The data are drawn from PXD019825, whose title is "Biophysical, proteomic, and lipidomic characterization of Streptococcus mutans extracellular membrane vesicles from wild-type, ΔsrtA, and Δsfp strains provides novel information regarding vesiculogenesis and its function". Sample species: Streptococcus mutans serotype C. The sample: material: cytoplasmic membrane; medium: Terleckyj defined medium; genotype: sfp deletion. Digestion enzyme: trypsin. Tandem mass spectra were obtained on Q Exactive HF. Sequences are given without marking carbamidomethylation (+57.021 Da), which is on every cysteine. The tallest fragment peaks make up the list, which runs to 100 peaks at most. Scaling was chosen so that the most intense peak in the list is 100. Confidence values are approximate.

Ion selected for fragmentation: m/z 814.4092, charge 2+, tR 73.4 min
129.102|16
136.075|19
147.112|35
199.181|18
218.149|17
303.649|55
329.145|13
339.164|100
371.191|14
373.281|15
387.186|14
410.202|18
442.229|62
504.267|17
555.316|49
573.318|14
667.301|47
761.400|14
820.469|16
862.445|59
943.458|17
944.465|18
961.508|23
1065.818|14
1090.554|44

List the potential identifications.
(pyro)-QVQAQEVTSAVVEEK
Probability correct: 99%
Alternative assignments: none found

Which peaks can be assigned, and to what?
147.11 [y1] | 504.27 [y4] | 761.40 [y7] | 862.45 [y8] | 961.51 [y9] | 1090.55 [y10] | 339.16 [b3] | 410.20 [b4] | 667.30 [b6] | 129.10 [y1-H2O] | 387.19 [y3-H2O] | 329.15 [internal AQE]

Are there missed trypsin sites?
Zero.

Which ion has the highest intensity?
You are looking at b3 at m/z 339.164, which corresponds to the first 3 residues (QVQ), charge 1+.

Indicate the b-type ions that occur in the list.
b3, b4 and b6.

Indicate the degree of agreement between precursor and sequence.
The calculated value is m/z 814.4123, and the resulting error is -3.8 ppm.